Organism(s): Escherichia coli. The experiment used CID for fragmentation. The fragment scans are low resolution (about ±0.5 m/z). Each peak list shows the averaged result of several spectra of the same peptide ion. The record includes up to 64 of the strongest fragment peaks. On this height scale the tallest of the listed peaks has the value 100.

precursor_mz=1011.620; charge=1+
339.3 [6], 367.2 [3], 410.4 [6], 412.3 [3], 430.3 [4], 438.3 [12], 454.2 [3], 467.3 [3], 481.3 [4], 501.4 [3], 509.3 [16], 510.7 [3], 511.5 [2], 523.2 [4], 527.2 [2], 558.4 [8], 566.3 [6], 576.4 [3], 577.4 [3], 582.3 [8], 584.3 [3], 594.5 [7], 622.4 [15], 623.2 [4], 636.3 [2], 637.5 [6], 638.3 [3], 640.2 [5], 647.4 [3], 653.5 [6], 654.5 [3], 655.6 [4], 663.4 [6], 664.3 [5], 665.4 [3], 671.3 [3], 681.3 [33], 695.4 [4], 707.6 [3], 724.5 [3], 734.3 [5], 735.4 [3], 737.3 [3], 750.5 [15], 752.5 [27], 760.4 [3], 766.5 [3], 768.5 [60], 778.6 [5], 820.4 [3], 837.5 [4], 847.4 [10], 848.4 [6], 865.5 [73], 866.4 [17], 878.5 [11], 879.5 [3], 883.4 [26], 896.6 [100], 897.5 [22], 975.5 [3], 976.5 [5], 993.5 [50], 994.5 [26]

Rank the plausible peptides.
  DKPLGAVALK (confidence 99%)

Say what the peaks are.
768.5 y8 | 896.6 y9 | 582.3 b6 | 681.3 b7 | 752.5 b8 | 865.5 b9 | 847.4 b9-H2O | 993.5 p-H2O | 848.4 b9-H2O isotope | 866.4 b9 isotope | 897.5 y9 isotope

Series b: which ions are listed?
b6, b7, b8 and b9.

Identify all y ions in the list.
y8 and y9.